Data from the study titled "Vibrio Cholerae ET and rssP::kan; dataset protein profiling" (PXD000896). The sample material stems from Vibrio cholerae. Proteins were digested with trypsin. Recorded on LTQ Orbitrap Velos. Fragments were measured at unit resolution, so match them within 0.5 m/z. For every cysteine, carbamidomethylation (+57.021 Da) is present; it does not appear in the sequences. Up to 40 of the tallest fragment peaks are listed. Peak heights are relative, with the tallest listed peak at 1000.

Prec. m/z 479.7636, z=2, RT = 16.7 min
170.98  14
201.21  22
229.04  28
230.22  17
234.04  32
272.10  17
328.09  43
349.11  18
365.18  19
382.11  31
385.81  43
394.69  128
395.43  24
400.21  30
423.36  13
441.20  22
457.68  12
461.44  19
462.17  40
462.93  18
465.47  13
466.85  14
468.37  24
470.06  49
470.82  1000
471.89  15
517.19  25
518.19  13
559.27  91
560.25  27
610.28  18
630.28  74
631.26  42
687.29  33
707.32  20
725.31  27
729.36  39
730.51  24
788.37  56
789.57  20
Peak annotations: [(234.04, "y2 +SK"), (349.11, "y3 +D"), (462.17, "y4 +L"), (559.27, "y5 +P"), (687.29, "y6 +Q"), (788.37, "y7 +T"), (394.69, "y7++"), (400.21, "b4"), (610.28, "b6 +PL"), (725.31, "b7 +D"), (382.11, "b4-H2O"), (470.82, "p-H2O++"), (560.25, "y5 isotope"), (789.57, "y7 isotope")]
Potential peptides:
  GLTQPLDSK (99%)
Calculated monoisotopic mass: 957.5131 Da
Error: -0.5 ppm
Matched intensity: 70%
Bonds covered: 6 of 8
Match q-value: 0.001
Residues the ladder does not order: G1-L2, S8-K9